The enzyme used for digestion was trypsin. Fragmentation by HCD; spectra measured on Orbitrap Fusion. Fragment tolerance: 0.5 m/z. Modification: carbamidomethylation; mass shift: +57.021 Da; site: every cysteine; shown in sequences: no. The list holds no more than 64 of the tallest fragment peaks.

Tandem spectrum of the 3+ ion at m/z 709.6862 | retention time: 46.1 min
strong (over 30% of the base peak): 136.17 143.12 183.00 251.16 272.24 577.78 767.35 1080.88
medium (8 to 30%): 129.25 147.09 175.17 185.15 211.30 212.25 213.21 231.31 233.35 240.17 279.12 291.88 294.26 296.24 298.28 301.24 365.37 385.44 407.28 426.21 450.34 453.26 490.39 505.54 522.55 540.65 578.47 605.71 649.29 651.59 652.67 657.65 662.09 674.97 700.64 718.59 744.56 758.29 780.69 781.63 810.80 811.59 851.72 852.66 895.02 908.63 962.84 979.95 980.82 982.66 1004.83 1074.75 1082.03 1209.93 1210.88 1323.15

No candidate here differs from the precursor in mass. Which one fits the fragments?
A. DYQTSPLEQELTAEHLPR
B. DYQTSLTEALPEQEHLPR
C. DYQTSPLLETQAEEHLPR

Option C, DYQTSPLLETQAEEHLPR.

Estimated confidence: 0.99
Marked peaks: 251.16 (a2), 767.35 (y13²⁺), 272.24 (y2), 1080.88 (y9), 136.17 (Imm-Y), 522.55 (y4), 1209.93 (y10), 279.12 (b2), 385.44 (y3), 662.09 (y11²⁺), 605.71 (y10²⁺), 578.47 (b5-NH3), 780.69 (y6), 979.95 (y8), 810.80 (y14²⁺), 651.59 (y5), 1082.03 (y9 iso1), 718.59 (y12²⁺), 851.72 (y7), 1210.88 (y10 iso1), 175.17 (y1), 505.54 (y4-NH3), 407.28 (b3), 490.39 (b4-H2O or y8²⁺)